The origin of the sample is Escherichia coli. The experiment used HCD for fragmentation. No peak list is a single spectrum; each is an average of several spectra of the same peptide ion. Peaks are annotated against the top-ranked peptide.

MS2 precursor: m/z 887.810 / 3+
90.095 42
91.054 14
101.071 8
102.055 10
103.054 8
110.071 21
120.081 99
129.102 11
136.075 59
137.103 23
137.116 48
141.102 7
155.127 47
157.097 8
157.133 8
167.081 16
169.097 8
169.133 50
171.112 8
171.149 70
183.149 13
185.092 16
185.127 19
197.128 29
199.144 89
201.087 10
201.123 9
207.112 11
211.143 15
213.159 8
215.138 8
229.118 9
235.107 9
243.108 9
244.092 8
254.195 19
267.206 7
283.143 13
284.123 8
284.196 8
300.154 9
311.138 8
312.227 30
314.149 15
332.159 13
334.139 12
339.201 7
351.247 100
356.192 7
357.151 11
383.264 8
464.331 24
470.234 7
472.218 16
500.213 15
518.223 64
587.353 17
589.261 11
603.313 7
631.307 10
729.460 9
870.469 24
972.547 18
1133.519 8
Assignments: y1 = 155.127 | y2 = 254.195 | y3 = 351.247 | y4 = 464.331 | b2 = 199.144 | b3 = 312.227 | b4 = 383.264 | y1-H2O = 137.116 | a2 = 171.149 | int AP-CO = 141.102 | int PS-CO = 157.097 | int IA-CO = 157.133 | int PS-H2O = 167.081 | int AP = 169.097 | int PV-CO = 169.133 | int LP-CO = 183.149 | int PS = 185.092 | int IA = 185.127 | int PV = 197.128 | int DI-CO = 201.123 | int SF-CO = 207.112 | int LP = 211.143 | int VI = 213.159 | int DI = 229.118 | int SF = 235.107 | int NQ = 243.108 | int FY-CO = 283.143 | int VIA = 284.196 | int ADI = 300.154 | int FY = 311.138 | int PSF-H2O = 314.149 | int PSF = 332.159 | int FAD = 334.139 | int NQL = 356.192 | int NNQ = 357.151 | int NNQL = 470.234 | int PSFAD = 518.223 | int PSFADI = 631.307 | imm. Q = 101.071 | imm. F = 120.081 | imm. Y = 136.075
Putative peptide: VVIAPSFADIFYGNSFNNQLLPVK[Label:13C(6)15N(2)]
Estimated confidence: fairly high, 90%
Elemental formula: C120[13C]6H189N27[15N]2O34; Matched intensity: 77%; Backbone bonds with an ion: 7 of 23; From protein: 3-isopropylmalate dehydratase small subunit (leuD, P30126); Organism: Escherichia coli